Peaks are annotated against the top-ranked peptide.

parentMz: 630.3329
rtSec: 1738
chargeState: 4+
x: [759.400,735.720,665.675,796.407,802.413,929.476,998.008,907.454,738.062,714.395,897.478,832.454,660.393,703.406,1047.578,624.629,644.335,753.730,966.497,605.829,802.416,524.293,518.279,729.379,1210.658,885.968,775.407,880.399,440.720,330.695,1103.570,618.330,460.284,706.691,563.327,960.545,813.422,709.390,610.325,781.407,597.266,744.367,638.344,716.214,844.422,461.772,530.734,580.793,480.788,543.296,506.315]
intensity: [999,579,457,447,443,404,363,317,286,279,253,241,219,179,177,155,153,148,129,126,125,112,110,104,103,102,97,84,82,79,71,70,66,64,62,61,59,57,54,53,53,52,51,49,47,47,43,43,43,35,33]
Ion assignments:
- y4, 460.284
- y6, 703.406
- y7, 832.454
- y8, 960.545
- y9, 1047.578
- y9++, 524.293
- y10, 1210.658
- y10++, 605.829
- y15++, 885.968
- y16++, 929.476
- y17++, 998.008
- y17+++, 665.675
- y19+++, 735.720
- y20+++, 759.400
- y21+++, 802.413
- y16-CH4SO++, 897.478
Suggested sequence: IEAPIHSSNVM(ox)LYSKEKDVVSR
How sure: confident
Modified residues: oxidation on M11
Theoretical neutral mass: 2517.2897 Da
Precursor mass error: +5.1 ppm
Matched intensity: 55%
Cleavages seen: 12 of 21
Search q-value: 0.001
Measured neutral mass: 2517.302 Da
Residues whose order the peaks leave open: P4-I5, S8-L12, K17-D18, V19-R22

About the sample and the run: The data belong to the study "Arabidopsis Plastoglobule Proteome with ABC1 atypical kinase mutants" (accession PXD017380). Organism(s): Arabidopsis thaliana. Conditions of this sample: strain: Col-0; time: 2.5 weeks growth; medium: soil, 16 hour photoperiod. Proteolytic enzyme: trypsin. MS instrument: Q Exactive.